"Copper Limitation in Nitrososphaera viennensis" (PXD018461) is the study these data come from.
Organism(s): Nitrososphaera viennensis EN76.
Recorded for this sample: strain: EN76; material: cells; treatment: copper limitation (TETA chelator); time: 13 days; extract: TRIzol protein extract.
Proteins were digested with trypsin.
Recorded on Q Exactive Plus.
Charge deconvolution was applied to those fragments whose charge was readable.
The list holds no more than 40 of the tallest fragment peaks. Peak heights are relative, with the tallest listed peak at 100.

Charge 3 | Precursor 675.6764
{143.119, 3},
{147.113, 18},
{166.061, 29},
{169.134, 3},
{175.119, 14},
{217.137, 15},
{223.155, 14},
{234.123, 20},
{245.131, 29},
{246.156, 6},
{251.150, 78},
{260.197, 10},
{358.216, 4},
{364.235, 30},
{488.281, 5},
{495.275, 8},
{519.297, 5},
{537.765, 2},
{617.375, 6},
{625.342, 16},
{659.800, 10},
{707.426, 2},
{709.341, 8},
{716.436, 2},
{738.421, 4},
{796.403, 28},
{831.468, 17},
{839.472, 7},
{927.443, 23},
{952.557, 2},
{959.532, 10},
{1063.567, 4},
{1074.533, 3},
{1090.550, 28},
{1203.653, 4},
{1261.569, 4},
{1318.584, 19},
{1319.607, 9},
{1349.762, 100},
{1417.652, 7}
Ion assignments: 175.119 (y1), 246.156 (y2), 488.281 (y4), 625.342 (y5), 796.403 (y7), 927.443 (y8), 1261.569 (y11), 1318.584 (y12), 659.800 (y12++), 1417.652 (y13), 709.341 (y13++), 251.150 (b2), 364.235 (b3), 495.275 (b4), 707.426 (b6), 223.155 (a2), 217.137 (int. LM-CO), 245.131 (int. LM), 358.216 (int. LML)
Proposed peptide: IHLMLVGGNYMGNHELAR
Match probability: 0.99
Alternatives: none close
Intensity explained: 53%; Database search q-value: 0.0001; Taxon: Nitrososphaera viennensis